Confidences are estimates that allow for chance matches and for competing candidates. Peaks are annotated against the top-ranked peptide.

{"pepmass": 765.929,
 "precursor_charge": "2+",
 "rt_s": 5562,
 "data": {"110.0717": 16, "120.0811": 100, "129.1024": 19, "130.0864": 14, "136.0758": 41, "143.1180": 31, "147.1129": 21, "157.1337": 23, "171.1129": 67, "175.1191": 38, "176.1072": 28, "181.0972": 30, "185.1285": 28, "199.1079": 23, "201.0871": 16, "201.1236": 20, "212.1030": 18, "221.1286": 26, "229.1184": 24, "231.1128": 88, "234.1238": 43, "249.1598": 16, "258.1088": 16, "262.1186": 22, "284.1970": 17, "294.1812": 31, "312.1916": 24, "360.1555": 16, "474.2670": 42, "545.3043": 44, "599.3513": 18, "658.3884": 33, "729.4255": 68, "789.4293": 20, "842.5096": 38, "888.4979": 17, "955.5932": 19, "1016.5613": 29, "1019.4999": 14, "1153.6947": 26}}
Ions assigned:
m/z 147.1129: y1
m/z 474.2670: y5
m/z 545.3043: y6
m/z 658.3884: y7
m/z 729.4255: y8
m/z 842.5096: y9
m/z 955.5932: y10
m/z 1153.6947: y12
m/z 129.1024: y1-H2O
m/z 130.0864: y1-NH3
m/z 231.1128: b2-H2O
m/z 360.1555: b3-H2O
m/z 221.1286: a2
m/z 157.1337: int. IA-CO
m/z 171.1129: int. PT-CO
m/z 181.0972: int. PT-H2O
m/z 185.1285: int. IA
m/z 199.1079: int. PT
m/z 294.1812: int. PTL-H2O
m/z 312.1916: int. PTL
m/z 120.0811: imm F
Sequences that fit:
* FTEPTLIALAGGNVK | confident
PTMs: none | Theoretical neutral mass: 1529.8453 Da | Matched intensity: 64% | Cleavages seen: 8 of 14 | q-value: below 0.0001

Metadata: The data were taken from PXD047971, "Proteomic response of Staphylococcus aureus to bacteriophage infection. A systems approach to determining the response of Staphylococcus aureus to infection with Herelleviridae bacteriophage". Taxonomy: Staphylococcus aureus. Conditions of this sample: strain: SA191REV (sequence type 239); material: cells; medium: LB. The proteins underwent trypsin digestion. Run on Q Exactive HF.